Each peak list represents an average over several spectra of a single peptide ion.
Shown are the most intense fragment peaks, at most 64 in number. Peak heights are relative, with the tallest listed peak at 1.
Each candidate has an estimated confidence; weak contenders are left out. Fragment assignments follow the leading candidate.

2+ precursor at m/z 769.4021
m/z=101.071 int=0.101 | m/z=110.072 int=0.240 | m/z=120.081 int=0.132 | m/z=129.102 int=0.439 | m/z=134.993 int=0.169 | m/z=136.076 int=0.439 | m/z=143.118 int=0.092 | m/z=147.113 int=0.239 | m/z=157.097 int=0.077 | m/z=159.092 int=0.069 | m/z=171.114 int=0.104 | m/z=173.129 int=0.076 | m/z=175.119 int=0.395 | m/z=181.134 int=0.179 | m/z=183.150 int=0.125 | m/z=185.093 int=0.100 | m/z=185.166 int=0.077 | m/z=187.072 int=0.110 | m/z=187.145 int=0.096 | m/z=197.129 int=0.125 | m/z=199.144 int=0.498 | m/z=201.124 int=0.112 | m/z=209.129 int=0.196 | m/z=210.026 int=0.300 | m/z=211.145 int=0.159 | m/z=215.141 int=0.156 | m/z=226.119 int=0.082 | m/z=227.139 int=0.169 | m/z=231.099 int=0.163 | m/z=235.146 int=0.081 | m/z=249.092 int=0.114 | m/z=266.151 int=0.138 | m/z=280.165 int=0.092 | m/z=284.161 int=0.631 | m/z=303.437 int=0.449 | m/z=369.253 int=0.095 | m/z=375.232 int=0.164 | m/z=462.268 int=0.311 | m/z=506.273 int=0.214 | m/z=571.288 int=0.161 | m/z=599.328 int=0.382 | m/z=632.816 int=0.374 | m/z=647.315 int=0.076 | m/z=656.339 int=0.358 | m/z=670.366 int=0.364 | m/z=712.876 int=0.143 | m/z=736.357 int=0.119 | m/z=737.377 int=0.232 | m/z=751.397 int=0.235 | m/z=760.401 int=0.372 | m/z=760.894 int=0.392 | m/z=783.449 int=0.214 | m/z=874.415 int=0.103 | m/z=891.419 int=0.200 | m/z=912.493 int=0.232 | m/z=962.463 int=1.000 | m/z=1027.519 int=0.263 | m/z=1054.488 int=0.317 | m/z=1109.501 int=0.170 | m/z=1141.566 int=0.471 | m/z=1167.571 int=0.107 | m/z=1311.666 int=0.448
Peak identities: [(110.07, "Imm-H"), (143.12, "int. LG-28"), (171.11, "int. LG"), (173.13, "int. SI-28"), (175.12, "y1"), (199.14, "a2"), (201.12, "int. SI"), (209.13, "b2-18"), (227.14, "b2"), (266.15, "b3-18"), (284.16, "b3"), (375.23, "y3"), (462.27, "y4"), (571.29, "y10^2"), (599.33, "y5"), (656.34, "y12^2"), (670.37, "y6"), (712.88, "y13^2"), (760.40, "prec-18^2"), (760.89, "prec-17^2"), (783.45, "y7"), (912.49, "y8"), (1027.52, "y9"), (1141.57, "y10"), (1311.67, "y12")]
ID: [Acetyl]-ALGLNDELAHSSIR
Probability: 99%
PTMs: acetylation on the N-terminus | Calculated monoisotopic mass: 1536.7896 Da | Intensity explained: 49% | Backbone bonds with an ion: 12 of 13 | Source protein: Cysteine desulfurase IscS (iscS, P0A6B7) | Protein positions: 341-354 | Protein's organism: Escherichia coli | Stretches of unproven order: S12-I13

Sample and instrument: This sample is of Escherichia coli origin. Dissociation method: HCD.